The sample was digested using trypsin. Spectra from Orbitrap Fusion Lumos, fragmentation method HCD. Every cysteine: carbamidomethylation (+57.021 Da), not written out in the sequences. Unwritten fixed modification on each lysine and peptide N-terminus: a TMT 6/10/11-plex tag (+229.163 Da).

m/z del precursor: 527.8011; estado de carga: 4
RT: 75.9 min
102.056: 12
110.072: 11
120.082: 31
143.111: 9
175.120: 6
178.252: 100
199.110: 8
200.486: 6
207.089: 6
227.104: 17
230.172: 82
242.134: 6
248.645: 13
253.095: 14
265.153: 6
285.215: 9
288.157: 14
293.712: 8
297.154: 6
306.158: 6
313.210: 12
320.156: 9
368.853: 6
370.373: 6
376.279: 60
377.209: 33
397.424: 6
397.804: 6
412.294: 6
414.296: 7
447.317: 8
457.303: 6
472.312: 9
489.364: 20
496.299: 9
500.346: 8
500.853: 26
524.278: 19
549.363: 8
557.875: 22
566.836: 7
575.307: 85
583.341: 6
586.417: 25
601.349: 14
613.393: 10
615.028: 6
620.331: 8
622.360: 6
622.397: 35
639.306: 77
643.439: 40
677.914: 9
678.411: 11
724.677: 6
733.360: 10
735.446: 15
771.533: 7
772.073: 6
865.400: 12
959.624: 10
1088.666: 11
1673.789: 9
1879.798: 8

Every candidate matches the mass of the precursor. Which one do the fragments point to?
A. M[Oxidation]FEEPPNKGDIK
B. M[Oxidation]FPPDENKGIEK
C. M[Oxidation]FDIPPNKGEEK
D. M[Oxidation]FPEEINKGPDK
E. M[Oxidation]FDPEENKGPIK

E, that is, M[Oxidation]FDPEENKGPIK. Compare the matched b and y ions: 4 for A, 3 for B, 5 for C, 3 for D and 13 for E.

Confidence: 0.99
Matched peaks: 376.279 [y(1)]; 489.364 [y(2)]; 586.417 [y(3)]; 293.712 [y(3)++]; 643.439 [y(4)]; 500.853 [y(5)++]; 557.875 [y(6)++]; 622.397 [y(7)++]; 735.446 [y(9)++]; 377.209 [b(1)]; 524.278 [b(2)]; 639.306 [b(3)]; 865.400 [b(5)]; 549.363 [y(6)-NH3++]; 613.393 [y(7)-H2O++]; 677.914 [y(8)-H2O++]; 678.411 [y(8)-NH3++]; 575.307 [b(3)-CH4SO]; 199.110 [PE-CO internal]; 227.104 [PE internal]; 472.312 [NK internal]; 102.056 [immonium E]; 120.082 [immonium F]; 230.172 [whole tag]